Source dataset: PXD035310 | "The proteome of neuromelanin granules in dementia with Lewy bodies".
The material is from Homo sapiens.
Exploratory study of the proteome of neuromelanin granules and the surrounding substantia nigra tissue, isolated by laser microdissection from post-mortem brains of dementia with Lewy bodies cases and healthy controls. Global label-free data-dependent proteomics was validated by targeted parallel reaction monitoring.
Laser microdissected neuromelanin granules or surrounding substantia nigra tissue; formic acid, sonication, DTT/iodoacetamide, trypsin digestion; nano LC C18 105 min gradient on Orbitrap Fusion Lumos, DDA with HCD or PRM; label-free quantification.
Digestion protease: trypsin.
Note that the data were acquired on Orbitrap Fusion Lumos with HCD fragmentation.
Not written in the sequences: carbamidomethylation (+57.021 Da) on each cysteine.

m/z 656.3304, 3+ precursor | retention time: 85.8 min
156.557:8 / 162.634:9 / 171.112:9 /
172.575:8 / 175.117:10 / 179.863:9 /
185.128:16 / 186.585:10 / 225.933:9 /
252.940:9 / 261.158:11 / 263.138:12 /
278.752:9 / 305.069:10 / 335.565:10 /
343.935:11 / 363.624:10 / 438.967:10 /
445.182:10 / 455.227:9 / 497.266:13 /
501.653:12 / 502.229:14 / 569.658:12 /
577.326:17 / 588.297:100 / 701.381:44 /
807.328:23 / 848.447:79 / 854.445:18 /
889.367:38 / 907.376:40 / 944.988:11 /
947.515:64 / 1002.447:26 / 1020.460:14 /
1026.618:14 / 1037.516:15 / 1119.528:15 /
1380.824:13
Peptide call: no reliable match